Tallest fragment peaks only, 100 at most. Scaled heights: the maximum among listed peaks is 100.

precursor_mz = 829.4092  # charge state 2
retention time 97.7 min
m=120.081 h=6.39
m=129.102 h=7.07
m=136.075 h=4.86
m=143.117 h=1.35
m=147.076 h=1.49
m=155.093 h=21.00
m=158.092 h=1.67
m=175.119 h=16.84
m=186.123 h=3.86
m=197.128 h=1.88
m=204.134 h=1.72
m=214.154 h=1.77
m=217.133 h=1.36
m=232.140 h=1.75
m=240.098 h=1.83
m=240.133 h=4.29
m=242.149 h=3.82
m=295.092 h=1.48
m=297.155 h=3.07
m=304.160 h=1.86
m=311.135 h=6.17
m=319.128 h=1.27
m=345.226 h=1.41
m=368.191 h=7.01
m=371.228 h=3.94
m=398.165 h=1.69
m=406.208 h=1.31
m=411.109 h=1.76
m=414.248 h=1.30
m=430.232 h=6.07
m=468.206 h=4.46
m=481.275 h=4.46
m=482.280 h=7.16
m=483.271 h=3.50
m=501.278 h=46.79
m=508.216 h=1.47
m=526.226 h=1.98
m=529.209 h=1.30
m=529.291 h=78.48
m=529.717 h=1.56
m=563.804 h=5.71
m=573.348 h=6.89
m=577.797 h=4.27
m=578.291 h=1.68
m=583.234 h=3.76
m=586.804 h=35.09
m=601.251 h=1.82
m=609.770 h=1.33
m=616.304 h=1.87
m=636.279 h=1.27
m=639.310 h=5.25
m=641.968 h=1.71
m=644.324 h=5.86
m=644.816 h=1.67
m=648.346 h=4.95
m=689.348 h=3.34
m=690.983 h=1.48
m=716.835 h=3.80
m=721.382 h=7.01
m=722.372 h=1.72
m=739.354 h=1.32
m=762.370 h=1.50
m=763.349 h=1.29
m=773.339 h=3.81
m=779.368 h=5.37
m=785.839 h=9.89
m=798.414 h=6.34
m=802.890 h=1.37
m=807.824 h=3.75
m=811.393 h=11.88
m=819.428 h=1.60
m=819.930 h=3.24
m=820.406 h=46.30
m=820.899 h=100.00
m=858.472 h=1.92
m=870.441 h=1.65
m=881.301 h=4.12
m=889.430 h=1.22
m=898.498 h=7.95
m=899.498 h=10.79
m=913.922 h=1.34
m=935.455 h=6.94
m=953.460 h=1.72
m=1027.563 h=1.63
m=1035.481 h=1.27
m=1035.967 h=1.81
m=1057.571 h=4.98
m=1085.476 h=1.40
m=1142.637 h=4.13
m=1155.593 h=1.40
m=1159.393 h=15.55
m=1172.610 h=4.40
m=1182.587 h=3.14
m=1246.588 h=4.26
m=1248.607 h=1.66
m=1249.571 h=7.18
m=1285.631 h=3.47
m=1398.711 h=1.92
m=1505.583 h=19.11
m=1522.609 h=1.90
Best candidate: QLEDN[Deamidated]GIQADRLER 98%
Modified residues: deamidation on N5
Chemical formula: C67H112N22O27
Calculated mass: 1656.8067 Da
Error: -1.7 ppm
Backbone bonds with an ion: 7 of 13
Order taken from the database: Q1-L2, G6-D10, R11-L12
Annotated peaks: 158.092 (y1-NH3); 175.119 (y1); 214.154 (a2); 242.149 (b2); 304.160 (y2); 468.206 (b4-H2O); 529.291 (y9++); 573.348 (y4); 577.797 (y10-H2O++); 578.291 (y10-NH3++); 583.234 (b5-H2O); 586.804 (y10++); 601.251 (b5); 644.324 (y11++); 820.406 (parent-H2O++); 820.899 (parent-NH3++); 870.441 (y7-NH3); 1057.571 (y9); 1085.476 (b10); 1172.610 (y10)

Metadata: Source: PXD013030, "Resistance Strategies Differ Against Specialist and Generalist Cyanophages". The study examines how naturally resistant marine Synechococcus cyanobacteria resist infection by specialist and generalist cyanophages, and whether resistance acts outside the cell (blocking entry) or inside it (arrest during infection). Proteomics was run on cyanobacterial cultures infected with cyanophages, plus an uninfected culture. Protease: trypsin. Mass spectrometer: Q Exactive. Fragmentation method: HCD.